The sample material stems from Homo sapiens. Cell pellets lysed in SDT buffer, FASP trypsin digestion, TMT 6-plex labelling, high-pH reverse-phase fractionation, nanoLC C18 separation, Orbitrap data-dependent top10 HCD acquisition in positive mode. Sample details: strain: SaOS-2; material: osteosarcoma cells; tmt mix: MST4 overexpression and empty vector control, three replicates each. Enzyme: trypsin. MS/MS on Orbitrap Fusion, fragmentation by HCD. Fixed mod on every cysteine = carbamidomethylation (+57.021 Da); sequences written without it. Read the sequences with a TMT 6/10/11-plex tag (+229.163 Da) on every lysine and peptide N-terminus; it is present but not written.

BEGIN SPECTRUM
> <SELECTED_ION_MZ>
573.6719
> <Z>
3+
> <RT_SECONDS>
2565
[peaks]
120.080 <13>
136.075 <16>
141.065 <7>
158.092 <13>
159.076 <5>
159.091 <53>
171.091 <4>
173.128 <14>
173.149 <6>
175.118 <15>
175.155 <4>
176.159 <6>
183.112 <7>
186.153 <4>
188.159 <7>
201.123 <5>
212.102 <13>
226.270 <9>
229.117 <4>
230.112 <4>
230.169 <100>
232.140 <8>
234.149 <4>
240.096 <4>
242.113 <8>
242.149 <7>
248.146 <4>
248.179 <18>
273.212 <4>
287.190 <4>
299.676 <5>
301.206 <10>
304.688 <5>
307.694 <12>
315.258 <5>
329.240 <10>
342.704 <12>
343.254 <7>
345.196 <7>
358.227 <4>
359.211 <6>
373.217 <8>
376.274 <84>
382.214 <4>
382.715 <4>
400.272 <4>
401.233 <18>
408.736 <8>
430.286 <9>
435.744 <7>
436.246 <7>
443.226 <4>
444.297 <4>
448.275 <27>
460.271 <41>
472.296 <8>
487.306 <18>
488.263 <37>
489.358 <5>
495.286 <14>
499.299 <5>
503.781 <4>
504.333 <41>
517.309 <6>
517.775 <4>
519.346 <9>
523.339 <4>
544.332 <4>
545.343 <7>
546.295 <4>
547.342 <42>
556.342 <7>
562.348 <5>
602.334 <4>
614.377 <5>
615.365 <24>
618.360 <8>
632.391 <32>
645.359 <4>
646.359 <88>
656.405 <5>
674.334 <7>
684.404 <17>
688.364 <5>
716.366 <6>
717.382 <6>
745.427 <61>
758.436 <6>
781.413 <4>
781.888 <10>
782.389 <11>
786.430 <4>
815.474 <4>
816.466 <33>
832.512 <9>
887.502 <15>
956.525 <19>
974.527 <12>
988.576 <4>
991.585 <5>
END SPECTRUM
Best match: VTSEVAASLQQK
Conf.: firm
Chemical formula: C69[13C]8H133N17[15N]2O24
Mass error: -2.4 ppm
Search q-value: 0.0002
Neutral mass: 1717.994 Da
Residues whose order the peaks leave open: none
Fragment ions: internal-AAS-H2O (212.102) | internal-AAS (230.112) | tag ion (230.169) | internal-VAA (242.149) | b1 (329.240) | y1 (376.274) | b2 (430.286) | y2-NH3 (487.306) | b3-H2O (499.299) | y2 (504.333) | b3 (517.309) | y3-H2O (614.377) | y3-NH3 (615.365) | a4 (618.360) | y3 (632.391) | y10++ (645.359) | b4 (646.359) | b5 (745.427) | y5-NH3 (815.474) | b6 (816.466) | y5 (832.512) | b7 (887.502) | b8-H2O (956.525) | b8 (974.527)